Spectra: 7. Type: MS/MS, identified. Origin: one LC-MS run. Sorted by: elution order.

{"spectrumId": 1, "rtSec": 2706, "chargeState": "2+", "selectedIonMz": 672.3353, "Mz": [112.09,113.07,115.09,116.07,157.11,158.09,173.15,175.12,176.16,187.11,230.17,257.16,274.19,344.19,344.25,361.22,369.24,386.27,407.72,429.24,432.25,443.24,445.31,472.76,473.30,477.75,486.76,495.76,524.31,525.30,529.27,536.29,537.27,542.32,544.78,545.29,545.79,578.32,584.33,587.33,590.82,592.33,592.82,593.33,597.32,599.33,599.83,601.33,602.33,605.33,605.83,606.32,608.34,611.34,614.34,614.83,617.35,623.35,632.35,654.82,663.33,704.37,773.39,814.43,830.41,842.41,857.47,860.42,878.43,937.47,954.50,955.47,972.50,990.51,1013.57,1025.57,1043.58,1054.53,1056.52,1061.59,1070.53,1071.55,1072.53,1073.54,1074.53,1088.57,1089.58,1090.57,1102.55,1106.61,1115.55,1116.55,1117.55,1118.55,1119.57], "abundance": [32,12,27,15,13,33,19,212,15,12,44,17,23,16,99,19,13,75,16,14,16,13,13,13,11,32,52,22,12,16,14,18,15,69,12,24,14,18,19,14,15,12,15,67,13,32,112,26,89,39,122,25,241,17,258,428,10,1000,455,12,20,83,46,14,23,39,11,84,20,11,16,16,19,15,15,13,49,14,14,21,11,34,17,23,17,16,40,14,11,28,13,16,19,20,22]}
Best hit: (tmt)-RSS(ph)GTNASVR, highly likely
Mods: a TMT 6/10/11-plex tag on the N-terminus and phosphorylation on S3
Precursor mass error: +0.2 ppm
Protein's organism: Chlamydomonas reinhardtii
Marked peaks:
mz,ion
175.12,y1
274.19,y2
361.22,y3
432.25,y4
704.37,y7
386.27,b1
473.30,b2
157.11,y1-H2O
158.09,y1-NH3
257.16,y2-NH3
344.19,y3-NH3
529.27,y5-NH3
773.39,y8-H3PO4
860.42,y9-H3PO4
542.32,b3-H3PO4
814.43,b6-H3PO4
407.72,b6-H3PO4++
443.24,b7-H3PO4++
972.50,b8-H3PO4
486.76,b8-H3PO4++
536.29,b9-H3PO4++
445.31,a2
623.35,precursor-H3PO4++
663.33,precursor-H2O++
112.09,Imm-R-NH3
230.17,intact tag

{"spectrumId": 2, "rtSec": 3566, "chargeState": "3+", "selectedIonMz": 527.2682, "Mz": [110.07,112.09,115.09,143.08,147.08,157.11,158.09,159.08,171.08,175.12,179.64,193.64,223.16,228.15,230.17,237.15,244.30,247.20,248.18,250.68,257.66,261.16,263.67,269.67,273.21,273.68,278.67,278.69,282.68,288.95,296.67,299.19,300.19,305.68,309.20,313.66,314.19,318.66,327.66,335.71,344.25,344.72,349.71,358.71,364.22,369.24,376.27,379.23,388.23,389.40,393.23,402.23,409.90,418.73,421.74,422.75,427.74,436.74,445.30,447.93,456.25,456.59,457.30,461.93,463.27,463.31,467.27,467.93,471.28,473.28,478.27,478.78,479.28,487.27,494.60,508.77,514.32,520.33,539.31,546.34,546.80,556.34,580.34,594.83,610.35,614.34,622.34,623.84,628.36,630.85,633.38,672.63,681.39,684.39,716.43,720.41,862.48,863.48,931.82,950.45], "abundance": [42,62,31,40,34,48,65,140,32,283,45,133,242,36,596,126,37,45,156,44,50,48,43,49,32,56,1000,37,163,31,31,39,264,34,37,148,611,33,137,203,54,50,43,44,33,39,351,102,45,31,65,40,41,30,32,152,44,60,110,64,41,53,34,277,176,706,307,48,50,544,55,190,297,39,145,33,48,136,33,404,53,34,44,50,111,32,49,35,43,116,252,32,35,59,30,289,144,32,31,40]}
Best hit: (tmt)-RST(ph)AASSM(ox)SK(tmt), highly likely or (tmt)-RS(ph)TAASSM(ox)SK(tmt), less likely
Mods: a TMT 6/10/11-plex tag on the N-terminus, phosphorylation on T3, oxidation on M8 and a TMT 6/10/11-plex tag on K10
Precursor mass error: -0.9 ppm
Protein's organism: Chlamydomonas reinhardtii
Marked peaks under the best match:
mz,ion
376.27,y1
463.31,y2
610.35,y3
305.68,y3++
193.64,b1++
237.15,b2++
327.66,b3++
445.30,y2-H2O
546.34,y3-CH4SO
296.67,y3-H2O++
633.38,y4-CH4SO
720.41,y5-CH4SO
862.48,y7-CH4SO
228.15,b2-H2O++
556.34,b3-H3PO4
278.67,b3-H3PO4++
318.66,b3-H2O++
314.19,b4-H3PO4++
349.71,b5-H3PO4++
393.23,b6-H3PO4++
436.74,b7-H3PO4++
112.09,Imm-R-NH3
230.17,intact tag

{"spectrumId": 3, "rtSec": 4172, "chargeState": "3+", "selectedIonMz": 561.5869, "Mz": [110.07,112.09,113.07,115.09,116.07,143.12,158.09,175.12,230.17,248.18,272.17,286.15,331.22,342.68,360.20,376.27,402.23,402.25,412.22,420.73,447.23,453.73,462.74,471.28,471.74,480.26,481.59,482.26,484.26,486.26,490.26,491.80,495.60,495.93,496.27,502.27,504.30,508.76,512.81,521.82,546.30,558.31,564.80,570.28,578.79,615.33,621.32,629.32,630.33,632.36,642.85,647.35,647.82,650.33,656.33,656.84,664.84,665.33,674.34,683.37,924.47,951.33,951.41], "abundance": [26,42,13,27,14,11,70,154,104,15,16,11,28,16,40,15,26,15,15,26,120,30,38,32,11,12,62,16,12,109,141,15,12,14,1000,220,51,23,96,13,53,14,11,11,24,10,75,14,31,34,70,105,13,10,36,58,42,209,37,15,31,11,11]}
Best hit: (tmt)-TAS(ph)SGS(ph)RTVSGGAR, highly likely
Mods: a TMT 6/10/11-plex tag on the N-terminus, phosphorylation on S3 and phosphorylation on S6
Precursor mass error: -0.0 ppm
Protein's organism: Chlamydomonas reinhardtii
Marked peaks:
mz,ion
175.12,y1
360.20,y4
447.23,y5
546.30,y6
647.35,y7
402.23,y8++
331.22,b1
402.25,b2
158.09,y1-NH3
286.15,y3-NH3
508.76,y11-H3PO4++
471.28,b3-H3PO4
558.31,b4-H3PO4
615.33,b5-H3PO4
112.09,Imm-R-NH3
230.17,intact tag

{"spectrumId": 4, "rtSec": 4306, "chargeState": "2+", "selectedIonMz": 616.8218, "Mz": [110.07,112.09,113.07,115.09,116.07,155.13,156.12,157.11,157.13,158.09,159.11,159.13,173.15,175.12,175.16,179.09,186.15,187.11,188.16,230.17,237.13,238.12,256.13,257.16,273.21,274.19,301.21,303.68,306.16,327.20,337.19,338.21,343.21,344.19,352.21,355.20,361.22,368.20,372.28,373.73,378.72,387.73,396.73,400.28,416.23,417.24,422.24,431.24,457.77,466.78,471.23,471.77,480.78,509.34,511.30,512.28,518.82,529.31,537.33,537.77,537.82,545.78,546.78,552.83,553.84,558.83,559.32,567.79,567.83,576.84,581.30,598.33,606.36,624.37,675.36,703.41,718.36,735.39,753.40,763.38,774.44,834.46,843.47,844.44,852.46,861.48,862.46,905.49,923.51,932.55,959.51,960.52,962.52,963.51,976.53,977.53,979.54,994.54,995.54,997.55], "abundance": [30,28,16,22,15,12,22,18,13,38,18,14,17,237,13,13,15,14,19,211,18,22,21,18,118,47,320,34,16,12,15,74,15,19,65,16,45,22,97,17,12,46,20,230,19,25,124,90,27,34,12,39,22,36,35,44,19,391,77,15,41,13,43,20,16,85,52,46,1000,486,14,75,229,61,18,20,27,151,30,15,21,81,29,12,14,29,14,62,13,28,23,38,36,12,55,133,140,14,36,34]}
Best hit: (tmt)-AVHS(ph)PASVR, almost certain
Mods: a TMT 6/10/11-plex tag on the N-terminus and phosphorylation on S4
Precursor mass error: +1.1 ppm
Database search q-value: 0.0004
Protein's organism: Chlamydomonas reinhardtii
Marked peaks:
mz,ion
175.12,y1
274.19,y2
361.22,y3
529.31,y5
301.21,b1
400.28,b2
537.33,b3
157.11,y1-H2O
158.09,y1-NH3
257.16,y2-NH3
343.21,y3-H2O
344.19,y3-NH3
511.30,y5-H2O
512.28,y5-NH3
598.33,y6-H3PO4
735.39,y7-H3PO4
368.20,y7-H3PO4++
834.46,y8-H3PO4
606.36,b4-H3PO4
303.68,b4-H3PO4++
703.41,b5-H3PO4
352.21,b5-H3PO4++
774.44,b6-H3PO4
387.73,b6-H3PO4++
861.48,b7-H3PO4
431.24,b7-H3PO4++
471.23,b7-H2O++
480.78,b8-H3PO4++
273.21,a1
372.28,a2
509.34,a3
567.83,precursor-H3PO4++
159.11,internal SV-CO
187.11,internal SV
237.13,internal VH
238.12,internal PAS-H2O
256.13,internal PAS
355.20,internal PASV
110.07,Imm-H
112.09,Imm-R-NH3
230.17,intact tag

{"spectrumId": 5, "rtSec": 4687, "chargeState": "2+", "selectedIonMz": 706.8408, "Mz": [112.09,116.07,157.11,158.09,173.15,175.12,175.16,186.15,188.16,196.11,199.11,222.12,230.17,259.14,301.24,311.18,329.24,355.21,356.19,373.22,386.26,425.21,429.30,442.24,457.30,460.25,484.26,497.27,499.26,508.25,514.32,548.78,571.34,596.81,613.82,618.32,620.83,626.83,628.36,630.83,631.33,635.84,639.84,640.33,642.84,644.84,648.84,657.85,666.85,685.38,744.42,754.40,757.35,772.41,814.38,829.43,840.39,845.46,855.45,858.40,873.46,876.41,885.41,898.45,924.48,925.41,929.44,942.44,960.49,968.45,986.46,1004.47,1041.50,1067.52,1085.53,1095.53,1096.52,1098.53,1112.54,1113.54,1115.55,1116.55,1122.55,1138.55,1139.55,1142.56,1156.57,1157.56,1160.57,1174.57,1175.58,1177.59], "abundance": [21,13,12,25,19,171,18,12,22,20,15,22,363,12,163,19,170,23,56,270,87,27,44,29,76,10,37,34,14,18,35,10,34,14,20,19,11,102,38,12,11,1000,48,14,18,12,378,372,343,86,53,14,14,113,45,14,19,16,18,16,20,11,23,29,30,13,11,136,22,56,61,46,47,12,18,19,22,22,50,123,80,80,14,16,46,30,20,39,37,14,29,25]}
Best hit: (tmt)-VGAGGGGSTS(ph)PTR, highly likely or (tmt)-VGAGGGGST(ph)SPTR, less likely
Mods: a TMT 6/10/11-plex tag on the N-terminus and phosphorylation on S10
Precursor mass error: +0.8 ppm
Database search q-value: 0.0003
Protein's organism: Chlamydomonas reinhardtii
Marked peaks under the best match:
mz,ion
175.12,y1
373.22,y3
329.24,b1
386.26,b2
457.30,b3
514.32,b4
571.34,b5
628.36,b6
685.38,b7
772.41,b8
873.46,b9
157.11,y1-H2O
158.09,y1-NH3
259.14,y2-NH3
355.21,y3-H2O
356.19,y3-NH3
442.24,y4-H3PO4
858.40,y10-H3PO4
929.44,y11-H3PO4
986.46,y12-H3PO4
754.40,b8-H2O
855.45,b9-H2O
301.24,a1
429.30,a3
744.42,a8
845.46,a9
657.85,precursor-H3PO4++
112.09,Imm-R-NH3
230.17,intact tag

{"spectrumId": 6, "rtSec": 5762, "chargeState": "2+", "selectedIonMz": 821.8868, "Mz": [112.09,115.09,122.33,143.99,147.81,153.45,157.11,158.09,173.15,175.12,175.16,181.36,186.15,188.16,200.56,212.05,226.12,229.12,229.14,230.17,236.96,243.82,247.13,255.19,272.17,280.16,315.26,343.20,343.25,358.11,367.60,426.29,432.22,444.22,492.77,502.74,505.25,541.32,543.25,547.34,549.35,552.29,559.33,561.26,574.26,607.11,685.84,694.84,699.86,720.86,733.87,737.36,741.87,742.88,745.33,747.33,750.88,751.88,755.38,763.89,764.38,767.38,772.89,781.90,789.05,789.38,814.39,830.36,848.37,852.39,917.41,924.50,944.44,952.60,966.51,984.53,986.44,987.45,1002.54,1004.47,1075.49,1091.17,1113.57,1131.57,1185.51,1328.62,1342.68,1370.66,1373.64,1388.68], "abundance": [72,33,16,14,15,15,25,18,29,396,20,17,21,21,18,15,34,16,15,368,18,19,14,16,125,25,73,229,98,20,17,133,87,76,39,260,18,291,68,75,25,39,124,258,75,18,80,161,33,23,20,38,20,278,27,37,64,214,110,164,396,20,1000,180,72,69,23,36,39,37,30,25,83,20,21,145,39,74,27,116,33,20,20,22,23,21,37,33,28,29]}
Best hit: (tmt)-LT(ph)DTRADEQER, almost certain
Mods: a TMT 6/10/11-plex tag on the N-terminus and phosphorylation on T2
Precursor mass error: +1.7 ppm
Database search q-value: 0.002
Protein's organism: Chlamydomonas reinhardtii
Marked peaks:
mz,ion
175.12,y1
432.22,y3
561.26,y4
747.33,y6
1004.47,y8
502.74,y8++
343.25,b1
157.11,y1-H2O
158.09,y1-NH3
543.25,y4-H2O
987.45,y8-NH3
426.29,b2-H3PO4
541.32,b3-H3PO4
984.53,b7-H3PO4
492.77,b7-H3PO4++
1113.57,b8-H3PO4
1370.66,b10-H3PO4
685.84,b10-H3PO4++
315.26,a1
772.89,precursor-H3PO4++
444.22,internal DTRA
112.09,Imm-R-NH3
230.17,intact tag

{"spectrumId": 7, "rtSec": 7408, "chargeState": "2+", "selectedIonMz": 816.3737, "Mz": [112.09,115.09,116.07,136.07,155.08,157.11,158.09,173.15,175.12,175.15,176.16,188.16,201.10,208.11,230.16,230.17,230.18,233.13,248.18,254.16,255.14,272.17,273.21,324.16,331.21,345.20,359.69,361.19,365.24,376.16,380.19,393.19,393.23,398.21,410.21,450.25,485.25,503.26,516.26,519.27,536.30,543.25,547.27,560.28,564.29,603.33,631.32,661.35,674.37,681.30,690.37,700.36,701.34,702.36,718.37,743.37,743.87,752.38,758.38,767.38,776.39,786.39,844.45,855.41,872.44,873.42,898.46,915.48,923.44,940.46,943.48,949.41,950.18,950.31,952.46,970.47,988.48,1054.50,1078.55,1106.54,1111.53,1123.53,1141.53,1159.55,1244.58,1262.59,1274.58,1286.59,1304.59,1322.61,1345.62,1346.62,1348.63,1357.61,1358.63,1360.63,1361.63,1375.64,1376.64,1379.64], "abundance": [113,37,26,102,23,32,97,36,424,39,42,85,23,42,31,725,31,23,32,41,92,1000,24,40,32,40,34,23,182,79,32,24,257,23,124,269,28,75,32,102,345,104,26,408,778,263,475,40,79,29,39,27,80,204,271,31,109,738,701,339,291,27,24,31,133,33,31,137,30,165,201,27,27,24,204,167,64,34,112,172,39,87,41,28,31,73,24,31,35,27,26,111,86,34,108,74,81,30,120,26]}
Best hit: (tmt)-YGNPGPGAYSS(ph)PR, highly likely
Mods: a TMT 6/10/11-plex tag on the N-terminus and phosphorylation on S11
Precursor mass error: -0.9 ppm
Protein's organism: Chlamydomonas reinhardtii
Marked peaks:
mz,ion
175.12,y1
272.17,y2
393.23,b1
450.25,b2
564.29,b3
661.35,b4
718.37,b5
872.44,b7
943.48,b8
1106.54,b9
157.11,y1-H2O
158.09,y1-NH3
254.16,y2-H2O
255.14,y2-NH3
873.42,y9-H3PO4
970.47,y10-H3PO4
1141.53,y12-H3PO4
547.27,b3-NH3
700.36,b5-H2O
701.34,b5-NH3
855.41,b7-NH3
1262.59,b11-H3PO4
365.24,a1
536.30,a3
690.37,a5
844.45,a7
915.48,a8
1078.55,a9
767.38,precursor-H3PO4++
155.08,internal PG
380.19,internal PGPGA
543.25,internal PGPGAY
112.09,Imm-R-NH3
136.07,Imm-Y
230.17,intact tag

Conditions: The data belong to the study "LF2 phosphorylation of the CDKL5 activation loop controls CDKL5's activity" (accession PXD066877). Origin (species): Chlamydomonas reinhardtii. Recorded for this sample: method: TMT 6-plex, Q Exactive Plus. Proteolytic enzyme: trypsin. The peptide ions were fragmented by HCD.